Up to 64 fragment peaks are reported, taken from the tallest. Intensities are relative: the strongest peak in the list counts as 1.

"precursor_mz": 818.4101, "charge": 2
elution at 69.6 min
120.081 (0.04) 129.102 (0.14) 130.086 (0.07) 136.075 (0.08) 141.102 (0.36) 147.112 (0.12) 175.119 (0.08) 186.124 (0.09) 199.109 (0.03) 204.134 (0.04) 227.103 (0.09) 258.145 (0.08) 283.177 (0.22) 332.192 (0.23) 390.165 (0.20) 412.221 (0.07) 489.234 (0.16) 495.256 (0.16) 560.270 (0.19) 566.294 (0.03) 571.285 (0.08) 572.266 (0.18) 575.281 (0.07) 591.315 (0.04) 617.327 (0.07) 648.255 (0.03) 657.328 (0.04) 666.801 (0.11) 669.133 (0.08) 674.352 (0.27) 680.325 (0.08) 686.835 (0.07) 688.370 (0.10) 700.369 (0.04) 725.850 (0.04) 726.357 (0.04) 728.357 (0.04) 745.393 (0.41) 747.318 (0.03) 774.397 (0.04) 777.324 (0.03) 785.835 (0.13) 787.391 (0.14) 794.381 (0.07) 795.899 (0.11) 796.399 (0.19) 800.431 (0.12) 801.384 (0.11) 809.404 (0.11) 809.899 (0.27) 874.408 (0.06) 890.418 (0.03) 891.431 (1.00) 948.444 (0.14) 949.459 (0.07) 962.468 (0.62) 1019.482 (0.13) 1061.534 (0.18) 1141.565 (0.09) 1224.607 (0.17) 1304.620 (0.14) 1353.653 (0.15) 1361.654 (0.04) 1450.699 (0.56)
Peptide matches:
  K[Carbamidomethyl]PEYVAPGGNAYGQK - 55%
  [Carbamidomethyl]-KPEYVAPGGNAYGQK - 35%
Observed mass: 1634.806 Da
Annotated peaks for the leading candidate: y1-H2O (129.102), y1-NH3 (130.086), Imm-Y (136.075), y1 (147.112), PE-CO internal (199.109), PE internal (227.103), y2-NH3 (258.145), b2 (283.177), y3 (332.192), PEY internal (390.165), b3 (412.221), PEYV internal (489.234), y4 (495.256), PEYVA internal (560.270), y5 (566.294), b11^2+ (571.285), b4 (575.281), b5-NH3 (657.328), b5 (674.352), y6 (680.325), y14^2+ (725.850), y14^2+ M+1 (726.357), b6-NH3 (728.357), b6 (745.393), y8 (794.381), prec-H2O^2+ (809.404), prec-NH3^2+ (809.899), y9-NH3 (874.408), y9 (891.431), y10 (962.468), y11 (1061.534), b11 (1141.565), y12 (1224.607), b12 (1304.620), y13 (1353.653), b13 (1361.654), y14 (1450.699)

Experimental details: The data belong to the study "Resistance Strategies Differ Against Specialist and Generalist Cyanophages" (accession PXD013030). Conditions of this sample: organism: Synechococcus; treatment: cyanophage infection. The proteins underwent trypsin digestion. Acquisition: HCD on Q Exactive.